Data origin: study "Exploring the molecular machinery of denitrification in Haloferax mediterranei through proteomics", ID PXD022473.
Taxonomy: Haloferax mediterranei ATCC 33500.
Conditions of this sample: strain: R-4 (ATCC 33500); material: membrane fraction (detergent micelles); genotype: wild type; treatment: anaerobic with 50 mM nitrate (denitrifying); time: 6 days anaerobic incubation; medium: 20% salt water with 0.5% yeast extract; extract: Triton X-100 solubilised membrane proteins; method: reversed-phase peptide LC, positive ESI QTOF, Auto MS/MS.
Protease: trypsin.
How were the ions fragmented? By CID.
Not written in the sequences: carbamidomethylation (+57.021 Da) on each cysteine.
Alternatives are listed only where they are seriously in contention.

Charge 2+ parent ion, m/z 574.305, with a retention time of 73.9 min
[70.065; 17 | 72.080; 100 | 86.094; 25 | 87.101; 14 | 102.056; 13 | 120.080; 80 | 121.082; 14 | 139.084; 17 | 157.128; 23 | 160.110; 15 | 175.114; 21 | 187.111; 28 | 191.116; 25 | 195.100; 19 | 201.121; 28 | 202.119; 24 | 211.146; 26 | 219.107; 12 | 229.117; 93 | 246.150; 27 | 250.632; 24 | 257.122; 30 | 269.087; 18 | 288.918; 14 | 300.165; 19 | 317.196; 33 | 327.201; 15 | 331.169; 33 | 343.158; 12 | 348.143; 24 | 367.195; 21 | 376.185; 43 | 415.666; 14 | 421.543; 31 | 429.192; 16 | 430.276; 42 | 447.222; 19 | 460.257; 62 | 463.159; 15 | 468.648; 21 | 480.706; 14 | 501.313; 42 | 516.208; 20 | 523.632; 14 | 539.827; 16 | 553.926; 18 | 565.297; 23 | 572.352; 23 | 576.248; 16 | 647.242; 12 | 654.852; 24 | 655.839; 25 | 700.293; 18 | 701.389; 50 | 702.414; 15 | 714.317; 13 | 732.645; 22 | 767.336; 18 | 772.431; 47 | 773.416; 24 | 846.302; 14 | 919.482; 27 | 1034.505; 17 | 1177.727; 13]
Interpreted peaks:
* 317.196 = y3
* 430.276 = y4
* 501.313 = y5
* 572.352 = y6
* 701.389 = y7
* 772.431 = y8
* 919.482 = y9
* 460.257 = y9^2
* 229.117 = b2
* 376.185 = b3
* 447.222 = b4
* 300.165 = y3-17
* 201.121 = a2
* 565.297 = precursor-18^2
* 327.201 = internal-AALA
* 343.158 = internal-AEAA
* 86.094 = imm L/I
* 102.056 = imm E
* 120.080 = imm F
* 121.082 = imm F M+1
First choice: DLFAEAALAAR (secure, 99%)
Modifications: none | Backbone bonds with an ion: 7 of 10 | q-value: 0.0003 | Taxon: Haloferax mediterranei